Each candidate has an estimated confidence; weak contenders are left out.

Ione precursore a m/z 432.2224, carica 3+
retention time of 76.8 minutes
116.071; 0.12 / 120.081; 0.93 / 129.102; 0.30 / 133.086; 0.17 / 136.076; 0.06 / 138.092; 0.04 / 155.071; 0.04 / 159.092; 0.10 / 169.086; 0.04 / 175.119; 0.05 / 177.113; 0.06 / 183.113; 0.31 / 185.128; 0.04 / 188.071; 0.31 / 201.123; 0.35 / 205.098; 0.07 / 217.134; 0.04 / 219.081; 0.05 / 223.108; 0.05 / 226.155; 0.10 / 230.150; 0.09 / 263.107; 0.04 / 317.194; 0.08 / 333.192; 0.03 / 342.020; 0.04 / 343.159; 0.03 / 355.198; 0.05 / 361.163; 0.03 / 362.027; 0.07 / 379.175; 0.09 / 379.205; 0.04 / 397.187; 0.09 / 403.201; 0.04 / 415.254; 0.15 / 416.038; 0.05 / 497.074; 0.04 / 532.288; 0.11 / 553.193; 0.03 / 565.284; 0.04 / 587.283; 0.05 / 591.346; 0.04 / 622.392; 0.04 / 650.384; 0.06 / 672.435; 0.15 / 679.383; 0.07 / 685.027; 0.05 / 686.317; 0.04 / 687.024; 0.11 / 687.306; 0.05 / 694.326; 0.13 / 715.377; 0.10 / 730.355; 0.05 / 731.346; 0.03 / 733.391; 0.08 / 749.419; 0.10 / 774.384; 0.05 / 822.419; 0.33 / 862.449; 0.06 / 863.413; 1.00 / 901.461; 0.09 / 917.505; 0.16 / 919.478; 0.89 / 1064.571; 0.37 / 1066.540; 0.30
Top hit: EVFPKEMTKW
Match confidence: 99%
Formula: C61H91N13O16S
Monoisotopic mass: 1293.6427 Da
Precursor error: +2.0 ppm
Explained intensity: 38%
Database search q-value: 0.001
Protein's organism: Homo sapiens
Ions assigned: 120.08 = imm. F; 919.48 = y7; 201.12 = a2; 822.42 = y6; 1066.54 = y8; 694.33 = y5; 159.09 = imm. W; 901.46 = y7-H2O; 205.10 = y1; 355.20 = internal PKE; 565.28 = y4; 403.20 = y6-NH3^2; 333.19 = y2

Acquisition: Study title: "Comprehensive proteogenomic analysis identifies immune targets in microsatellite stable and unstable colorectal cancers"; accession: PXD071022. Sample: Homo sapiens. HLA class I immunopeptidomics of primary colorectal tumours was combined with matched RNA-seq. The aim was to find tumour-associated and aberrantly expressed tumour-specific antigens, and to test whether microsatellite-stable tumours are antigen poor compared with microsatellite-unstable ones. Each tumour gave one immunoprecipitation, injected twice. Experimental condition: material: primary tumor tissue (colon); clinical group: colorectal adenocarcinoma; extract: HLA class I peptides (W6/32 immunoprecipitation). Which protease was used? None; the peptides were measured undigested. Analysis was carried out on Orbitrap Ascend.